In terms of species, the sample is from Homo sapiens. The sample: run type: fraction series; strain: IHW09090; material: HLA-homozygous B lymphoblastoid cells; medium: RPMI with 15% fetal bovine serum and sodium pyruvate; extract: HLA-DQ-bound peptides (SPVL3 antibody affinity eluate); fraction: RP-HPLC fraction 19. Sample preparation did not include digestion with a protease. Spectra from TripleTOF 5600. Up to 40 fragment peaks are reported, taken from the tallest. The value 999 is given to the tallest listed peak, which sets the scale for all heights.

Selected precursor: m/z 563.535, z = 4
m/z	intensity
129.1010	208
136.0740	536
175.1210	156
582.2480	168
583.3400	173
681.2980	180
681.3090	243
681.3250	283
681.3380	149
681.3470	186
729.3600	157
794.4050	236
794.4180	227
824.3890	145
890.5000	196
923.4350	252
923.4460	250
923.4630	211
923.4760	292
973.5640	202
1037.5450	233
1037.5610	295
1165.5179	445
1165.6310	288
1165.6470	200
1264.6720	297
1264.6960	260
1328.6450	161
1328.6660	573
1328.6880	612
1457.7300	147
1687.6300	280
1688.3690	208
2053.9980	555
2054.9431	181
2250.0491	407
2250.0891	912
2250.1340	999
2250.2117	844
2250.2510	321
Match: VPPSQGDLEYQM[Oxidation]STTARAKR
Assignment confidence: 90%
Alternatives: n/a
Mods: oxidation on M12; Monoisotopic mass: 2250.1063 Da; Share of listed intensity explained: 28%; Protein: Junction plakoglobin (JUP, P14923); Order taken from the database: V1-D7, S13-K19
Labelled peaks:
- 1328.67: y11
- 136.07: immonium Y
- 1264.67: y11-CH4SO
- 1165.63: y10
- 681.33: b7
- 923.45: b9
- 794.41: b8
- 1037.55: y9
- 890.50: y8
- 582.25: int(PPSQGD)
- 729.36: y12^2+
- 175.12: y1
- 1457.73: y12